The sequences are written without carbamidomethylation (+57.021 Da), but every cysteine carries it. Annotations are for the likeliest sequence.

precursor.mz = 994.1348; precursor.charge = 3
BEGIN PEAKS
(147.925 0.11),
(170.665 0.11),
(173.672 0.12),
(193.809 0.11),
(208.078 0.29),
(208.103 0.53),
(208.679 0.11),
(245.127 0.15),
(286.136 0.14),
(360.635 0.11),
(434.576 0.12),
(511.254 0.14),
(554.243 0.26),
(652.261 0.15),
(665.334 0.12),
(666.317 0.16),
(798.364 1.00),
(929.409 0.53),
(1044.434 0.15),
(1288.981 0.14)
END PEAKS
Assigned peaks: 554.243 -> y4, 798.364 -> y6 +PF, 929.409 -> y7 +M, 1044.434 -> y8 +D, 286.136 -> b3 +VAD, 666.317 -> b6 +KDH, 511.254 -> b5-H2O, 245.127 -> int. PF, 652.261 -> int. PFYED
Likeliest peptide: VADKDHKVEGVGAETSAELDMPFYEDK
Est. probability: 0.60
Precursor neutral mass: 2979.383 Da

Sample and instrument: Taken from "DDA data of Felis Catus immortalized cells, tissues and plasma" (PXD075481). Source organism: Felis catus. Peptides were generated by digestion with trypsin. MS/MS on Q Exactive HF, fragmentation by HCD.